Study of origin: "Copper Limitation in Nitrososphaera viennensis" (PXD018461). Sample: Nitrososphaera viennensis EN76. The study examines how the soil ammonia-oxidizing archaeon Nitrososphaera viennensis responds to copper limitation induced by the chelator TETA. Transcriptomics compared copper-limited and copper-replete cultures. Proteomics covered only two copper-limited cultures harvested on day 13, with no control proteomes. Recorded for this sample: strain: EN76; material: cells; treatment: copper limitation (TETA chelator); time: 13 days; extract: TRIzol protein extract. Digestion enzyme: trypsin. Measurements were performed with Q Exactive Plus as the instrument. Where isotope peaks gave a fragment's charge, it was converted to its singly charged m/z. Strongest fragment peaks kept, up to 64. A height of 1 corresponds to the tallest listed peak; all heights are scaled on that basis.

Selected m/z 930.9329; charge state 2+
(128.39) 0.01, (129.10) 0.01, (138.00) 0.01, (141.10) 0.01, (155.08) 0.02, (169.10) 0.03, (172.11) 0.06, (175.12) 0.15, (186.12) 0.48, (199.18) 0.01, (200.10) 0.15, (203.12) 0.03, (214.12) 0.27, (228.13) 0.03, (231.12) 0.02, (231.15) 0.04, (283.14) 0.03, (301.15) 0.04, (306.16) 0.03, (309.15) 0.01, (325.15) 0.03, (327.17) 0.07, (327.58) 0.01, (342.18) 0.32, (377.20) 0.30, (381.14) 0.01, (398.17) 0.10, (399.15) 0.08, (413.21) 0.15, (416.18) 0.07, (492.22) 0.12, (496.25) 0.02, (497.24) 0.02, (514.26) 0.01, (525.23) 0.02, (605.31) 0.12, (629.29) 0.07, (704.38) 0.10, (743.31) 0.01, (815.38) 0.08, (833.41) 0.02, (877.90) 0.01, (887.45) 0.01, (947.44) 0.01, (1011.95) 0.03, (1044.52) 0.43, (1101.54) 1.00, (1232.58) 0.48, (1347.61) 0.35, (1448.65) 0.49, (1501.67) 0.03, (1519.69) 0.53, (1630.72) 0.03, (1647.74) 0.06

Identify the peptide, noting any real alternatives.
NVQATDMGPNEVLDAMR
Certainty: 99%
Also possible: nothing close

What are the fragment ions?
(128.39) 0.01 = none, (129.10) 0.01 = none, (138.00) 0.01 = none, (141.10) 0.01 = none, (155.08) 0.02 = int(GP), (169.10) 0.03 = none, (172.11) 0.06 = int(QA-CO), (175.12) 0.15 = y1, (186.12) 0.48 = a2, (199.18) 0.01 = none, (200.10) 0.15 = int(QA), (203.12) 0.03 = none, (214.12) 0.27 = b2, (228.13) 0.03 = int(VQ), (231.12) 0.02 = none, (231.15) 0.04 = none, (283.14) 0.03 = int(QAT-H2O), (301.15) 0.04 = int(QAT), (306.16) 0.03 = y2, (309.15) 0.01 = none, (325.15) 0.03 = b3-NH3, (327.17) 0.07 = none, (327.58) 0.01 = none, (342.18) 0.32 = b3, (377.20) 0.30 = y3, (381.14) 0.01 = none, (398.17) 0.10 = int(GPNE), (399.15) 0.08 = none, (413.21) 0.15 = b4, (416.18) 0.07 = int(QATD), (492.22) 0.12 = y4, (496.25) 0.02 = b5-H2O, (497.24) 0.02 = b5-NH3, (514.26) 0.01 = b5, (525.23) 0.02 = none, (605.31) 0.12 = y5, (629.29) 0.07 = b6, (704.38) 0.10 = y6, (743.31) 0.01 = b7-NH3, (815.38) 0.08 = y15-H2O²⁺, (833.41) 0.02 = y7, (877.90) 0.01 = none, (887.45) 0.01 = none, (947.44) 0.01 = none, (1011.95) 0.03 = none, (1044.52) 0.43 = y9, (1101.54) 1.00 = y10, (1232.58) 0.48 = y11, (1347.61) 0.35 = y12, (1448.65) 0.49 = y13, (1501.67) 0.03 = y14-H2O, (1519.69) 0.53 = y14, (1630.72) 0.03 = y15-NH3, (1647.74) 0.06 = y15